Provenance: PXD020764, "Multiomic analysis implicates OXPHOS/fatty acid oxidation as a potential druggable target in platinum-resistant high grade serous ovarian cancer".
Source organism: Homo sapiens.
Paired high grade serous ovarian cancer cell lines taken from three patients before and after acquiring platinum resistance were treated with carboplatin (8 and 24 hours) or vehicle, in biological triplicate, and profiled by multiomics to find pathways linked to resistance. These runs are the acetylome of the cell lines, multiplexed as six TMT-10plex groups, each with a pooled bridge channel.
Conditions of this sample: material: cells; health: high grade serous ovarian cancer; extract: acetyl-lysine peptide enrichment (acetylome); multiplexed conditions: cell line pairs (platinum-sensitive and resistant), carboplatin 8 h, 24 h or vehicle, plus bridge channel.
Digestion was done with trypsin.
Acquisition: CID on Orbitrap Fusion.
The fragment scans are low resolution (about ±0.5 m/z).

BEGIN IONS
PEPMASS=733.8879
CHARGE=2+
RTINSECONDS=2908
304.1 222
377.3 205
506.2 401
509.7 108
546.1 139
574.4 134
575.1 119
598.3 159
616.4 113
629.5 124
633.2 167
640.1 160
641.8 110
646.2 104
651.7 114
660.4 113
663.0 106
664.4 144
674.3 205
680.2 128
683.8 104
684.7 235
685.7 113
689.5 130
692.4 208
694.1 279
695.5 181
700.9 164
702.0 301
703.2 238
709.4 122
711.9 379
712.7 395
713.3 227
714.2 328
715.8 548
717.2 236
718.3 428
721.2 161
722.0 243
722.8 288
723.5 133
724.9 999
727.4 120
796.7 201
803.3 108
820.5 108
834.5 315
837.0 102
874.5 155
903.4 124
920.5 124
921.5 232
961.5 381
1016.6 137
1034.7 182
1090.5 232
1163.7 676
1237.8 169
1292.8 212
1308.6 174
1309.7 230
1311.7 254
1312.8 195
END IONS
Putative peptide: (tmt)-FESAK(ac)SIEER
Confidence: near certain, 99%
Other possibilities: none close
Chemical formula: C61[13C]4H104N15[15N]O22
Mass error: -0.2 ppm
Matched intensity: 35%
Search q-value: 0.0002
Source protein: CWF19-like protein 2 (CWF19L2, Q2TBE0)
Protein's organism: Homo sapiens
Measured neutral mass: 1465.761 Da
Fragment matches:
mz,ion
724.9,parent-H2O++
1163.7,b8
506.2,b2
961.5,y8
834.5,b5
1090.5,y9
921.5,b6
304.1,y2
1292.8,b9
377.3,b1
633.2,y5
874.5,y7
664.4,b4
1016.6,b7-H2O
903.4,b6-H2O
803.3,y6
646.2,b4-H2O